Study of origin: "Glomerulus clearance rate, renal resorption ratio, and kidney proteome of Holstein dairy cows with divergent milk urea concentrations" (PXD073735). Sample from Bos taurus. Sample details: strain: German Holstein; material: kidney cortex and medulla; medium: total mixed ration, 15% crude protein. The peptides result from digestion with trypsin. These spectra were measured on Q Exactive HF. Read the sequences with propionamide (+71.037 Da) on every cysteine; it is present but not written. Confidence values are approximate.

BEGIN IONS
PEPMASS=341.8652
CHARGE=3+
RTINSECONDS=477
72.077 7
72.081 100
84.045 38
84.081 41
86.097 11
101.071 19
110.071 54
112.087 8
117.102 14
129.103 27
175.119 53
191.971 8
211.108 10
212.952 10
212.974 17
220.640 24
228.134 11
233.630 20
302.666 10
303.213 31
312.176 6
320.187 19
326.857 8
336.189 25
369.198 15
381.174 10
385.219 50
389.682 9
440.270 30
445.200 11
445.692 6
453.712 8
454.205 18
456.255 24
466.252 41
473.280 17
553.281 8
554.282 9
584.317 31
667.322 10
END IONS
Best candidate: RIDAQHKR
How sure: 0.99
Modifications: none
Formula: C42H74N18O12
Theoretical neutral mass: 1022.5734 Da
Mass error: +0.4 ppm
Intensity explained: 53%
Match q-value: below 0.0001
Measured neutral mass: 1022.574 Da
Order taken from the database: R1-D3
Explained peaks:
84.045  imm Q-NH3
84.081  imm K-NH3
86.097  imm L/I
101.071  imm Q
110.071  imm H
112.087  imm R-NH3
175.119  y1+
220.640  y3++
303.213  y2+
320.187  y5++
336.189  p-NH3+++
385.219  b3+
440.270  y3+
456.255  b4+
584.317  b5+